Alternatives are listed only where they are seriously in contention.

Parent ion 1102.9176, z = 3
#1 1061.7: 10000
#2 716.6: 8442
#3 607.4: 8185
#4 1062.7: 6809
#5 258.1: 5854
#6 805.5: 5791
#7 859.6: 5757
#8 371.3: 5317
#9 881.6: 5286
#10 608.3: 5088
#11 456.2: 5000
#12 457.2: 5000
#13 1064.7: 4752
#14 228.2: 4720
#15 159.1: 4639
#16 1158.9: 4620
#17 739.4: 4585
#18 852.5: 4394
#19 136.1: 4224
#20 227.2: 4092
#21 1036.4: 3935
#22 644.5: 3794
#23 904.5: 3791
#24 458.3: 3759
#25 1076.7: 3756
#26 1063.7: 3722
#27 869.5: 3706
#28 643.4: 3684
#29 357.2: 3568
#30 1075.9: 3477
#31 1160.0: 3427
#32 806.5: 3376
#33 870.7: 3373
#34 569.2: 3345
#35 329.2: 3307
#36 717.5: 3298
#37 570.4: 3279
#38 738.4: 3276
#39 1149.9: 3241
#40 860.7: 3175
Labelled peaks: no assignments
Peptide call: not identified
Measured neutral mass: 3305.731 Da

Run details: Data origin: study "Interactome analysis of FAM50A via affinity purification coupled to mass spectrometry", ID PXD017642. The sample was sourced from Homo sapiens. The sample: strain: HEK-293T/17; material: cells, whole-cell extract; extract: streptavidin affinity purification, on-bead tryptic digest. Protein digestion was performed with trypsin. Acquisition: HCD on Orbitrap Fusion. Fragments were measured at unit resolution, so match them within 0.5 m/z.